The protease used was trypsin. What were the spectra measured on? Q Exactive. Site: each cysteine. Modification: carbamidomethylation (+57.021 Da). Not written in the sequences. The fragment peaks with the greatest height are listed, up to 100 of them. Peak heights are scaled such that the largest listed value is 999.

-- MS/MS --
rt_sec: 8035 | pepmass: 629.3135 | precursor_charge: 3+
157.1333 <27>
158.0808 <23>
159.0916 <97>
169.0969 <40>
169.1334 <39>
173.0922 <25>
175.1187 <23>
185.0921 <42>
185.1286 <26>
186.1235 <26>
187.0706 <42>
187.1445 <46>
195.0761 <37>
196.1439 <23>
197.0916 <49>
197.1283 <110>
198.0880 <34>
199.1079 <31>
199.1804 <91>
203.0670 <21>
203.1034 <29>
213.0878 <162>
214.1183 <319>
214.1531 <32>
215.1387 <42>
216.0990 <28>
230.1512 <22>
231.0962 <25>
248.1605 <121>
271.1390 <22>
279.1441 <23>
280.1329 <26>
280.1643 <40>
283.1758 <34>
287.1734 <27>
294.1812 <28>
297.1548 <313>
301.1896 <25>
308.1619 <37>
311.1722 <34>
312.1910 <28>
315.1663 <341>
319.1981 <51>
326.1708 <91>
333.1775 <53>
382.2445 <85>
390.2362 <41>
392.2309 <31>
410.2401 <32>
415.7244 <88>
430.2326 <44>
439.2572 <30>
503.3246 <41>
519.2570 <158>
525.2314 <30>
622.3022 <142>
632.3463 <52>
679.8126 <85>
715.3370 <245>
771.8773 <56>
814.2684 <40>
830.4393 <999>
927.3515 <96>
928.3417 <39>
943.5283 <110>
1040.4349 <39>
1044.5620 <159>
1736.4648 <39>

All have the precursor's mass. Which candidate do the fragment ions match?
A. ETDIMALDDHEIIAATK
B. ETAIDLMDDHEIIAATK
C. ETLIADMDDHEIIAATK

(C)

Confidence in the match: 0.99
Explained peaks:
m/z 203.1034: a2
m/z 213.0878: b2-H2O
m/z 230.1512: y2-H2O
m/z 231.0962: b2
m/z 248.1605: y2
m/z 301.1896: y3-H2O
m/z 319.1981: y3
m/z 326.1708: b3-H2O
m/z 390.2362: y4
m/z 439.2572: b4-H2O
m/z 503.3246: y5
m/z 622.3022: y11++
m/z 679.8126: y12++
m/z 715.3370: y13++
m/z 771.8773: y14++
Apparently also in the isolation window: VNTLPTLWGEK (2+), giving b2 214.1183, b3 315.1663, y3 333.1775, y4 519.2570, y7 830.4393, y8 943.5283